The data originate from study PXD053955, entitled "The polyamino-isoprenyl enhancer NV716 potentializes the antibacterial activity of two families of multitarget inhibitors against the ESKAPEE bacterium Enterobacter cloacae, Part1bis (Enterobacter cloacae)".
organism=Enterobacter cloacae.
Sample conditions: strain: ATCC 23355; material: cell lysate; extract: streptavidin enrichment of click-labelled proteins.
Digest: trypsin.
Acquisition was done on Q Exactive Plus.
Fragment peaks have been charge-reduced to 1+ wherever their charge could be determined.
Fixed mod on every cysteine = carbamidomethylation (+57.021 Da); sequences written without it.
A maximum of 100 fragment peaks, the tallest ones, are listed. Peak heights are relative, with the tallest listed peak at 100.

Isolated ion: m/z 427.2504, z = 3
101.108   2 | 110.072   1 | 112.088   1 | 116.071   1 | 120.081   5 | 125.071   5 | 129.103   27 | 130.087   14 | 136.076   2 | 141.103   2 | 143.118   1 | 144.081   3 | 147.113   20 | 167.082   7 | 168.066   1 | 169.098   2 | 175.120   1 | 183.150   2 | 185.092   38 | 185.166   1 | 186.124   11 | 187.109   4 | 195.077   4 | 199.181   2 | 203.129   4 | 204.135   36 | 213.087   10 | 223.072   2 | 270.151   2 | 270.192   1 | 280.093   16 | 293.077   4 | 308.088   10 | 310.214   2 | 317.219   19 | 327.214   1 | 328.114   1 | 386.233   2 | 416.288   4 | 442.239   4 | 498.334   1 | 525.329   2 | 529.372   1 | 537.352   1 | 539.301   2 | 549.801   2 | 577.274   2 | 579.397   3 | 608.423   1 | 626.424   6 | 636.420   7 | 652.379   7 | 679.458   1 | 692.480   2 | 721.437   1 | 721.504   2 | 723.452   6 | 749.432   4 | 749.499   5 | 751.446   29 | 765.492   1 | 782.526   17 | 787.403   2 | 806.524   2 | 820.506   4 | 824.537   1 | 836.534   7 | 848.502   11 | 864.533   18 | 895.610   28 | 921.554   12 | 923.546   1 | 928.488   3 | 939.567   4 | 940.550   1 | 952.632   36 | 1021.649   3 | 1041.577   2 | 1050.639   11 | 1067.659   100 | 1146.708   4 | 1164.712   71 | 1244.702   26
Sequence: DPN(+0.98)GIRPLVLGK (prob. 0.99)
Modified residues: deamidation on N3
Calculated mass: 1278.7296 Da
Intensity explained: 65%
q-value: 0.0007
Taxon: Enterobacter cloacae
Order taken from the database: none
Fragment assignments: 147.113 = y1 | 204.135 = y2 | 317.219 = y3 | 416.288 = y4 | 529.372 = y5 | 626.424 = y6 | 782.526 = y7 | 895.610 = y8 | 952.632 = y9 | 1067.659 = y10 | 1164.712 = y11 | 213.087 = b2 | 328.114 = b3 | 129.103 = y1-H2O | 130.087 = y1-NH3 | 186.124 = y2-H2O | 187.109 = y2-NH3 | 765.492 = y7-NH3 | 1050.639 = y10-NH3 | 195.077 = b2-H2O | 185.092 = a2 | 270.192 = internal IR | 310.214 = internal PLV | 327.214 = internal GIR | 442.239 = internal N(+0.98)GIR | 101.108 = imm(K) | 112.088 = imm(R-NH3)